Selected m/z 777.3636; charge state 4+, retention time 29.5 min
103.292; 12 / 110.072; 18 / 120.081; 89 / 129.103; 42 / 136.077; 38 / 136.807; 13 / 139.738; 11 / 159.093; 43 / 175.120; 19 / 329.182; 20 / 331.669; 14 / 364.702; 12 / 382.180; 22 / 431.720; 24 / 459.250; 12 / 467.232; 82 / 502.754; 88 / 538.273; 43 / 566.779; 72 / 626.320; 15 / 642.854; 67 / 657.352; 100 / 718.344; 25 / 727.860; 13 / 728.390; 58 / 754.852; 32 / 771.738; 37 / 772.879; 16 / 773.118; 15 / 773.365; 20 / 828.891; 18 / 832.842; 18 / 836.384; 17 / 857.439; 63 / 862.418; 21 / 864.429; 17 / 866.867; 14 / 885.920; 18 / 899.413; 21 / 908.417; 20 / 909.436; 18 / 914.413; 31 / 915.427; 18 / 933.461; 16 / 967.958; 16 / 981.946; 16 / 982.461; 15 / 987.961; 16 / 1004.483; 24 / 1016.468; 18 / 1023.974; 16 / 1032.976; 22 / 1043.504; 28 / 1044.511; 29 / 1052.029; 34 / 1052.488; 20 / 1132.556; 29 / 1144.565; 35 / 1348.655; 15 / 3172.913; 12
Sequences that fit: {"AGEHRPDVAAAGFGDGYSGFTWEAPTHFR": 0.99}
Monoisotopic mass: 3105.4118 Da; Backbone bonds with an ion: 19 of 28; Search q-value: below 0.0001; Precursor neutral mass: 3105.425 Da; Order taken from the database: A1-D7, D15-G16, P25-T26, H27-F28
Peak assignments:
110.072  imm. H
120.081  imm. F
136.077  imm. Y
159.093  imm. W
175.120  y1
329.182  y5^2+
364.702  y6^2+
382.180  b7^2+
431.720  b8^2+
459.250  y3
467.232  b9^2+
502.754  b10^2+
538.273  b11^2+
566.779  b12^2+
657.352  y5
718.344  y12^2+
728.390  y6
754.852  b16^2+
773.118  precursor-NH3^4+
773.365  precursor-NH3^4+ isotope
836.384  b17^2+
857.439  y7
862.418  b8
885.920  y15^2+
899.413  b19-H2O^2+
908.417  b19^2+
914.413  y16^2+
933.461  b9
981.946  b20^2+
987.961  y17^2+
1004.483  b10
1016.468  y18^2+
1023.974  b21-NH3^2+
1043.504  y8
1044.511  y8 isotope
1132.556  b12
1144.565  y9
1348.655  y11

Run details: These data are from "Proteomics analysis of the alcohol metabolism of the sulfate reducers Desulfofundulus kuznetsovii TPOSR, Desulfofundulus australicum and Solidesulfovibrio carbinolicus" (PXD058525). Conditions of this sample: material: cells; genotype: wild type; treatment: electron donor: ethanol; dose: 20 mM; medium: sulfate basal medium with cobalt and vitamin B12; time: mid-exponential phase. Protease used: trypsin. The measurements used Orbitrap Exploris 480 as the mass spectrometer and HCD for fragmentation.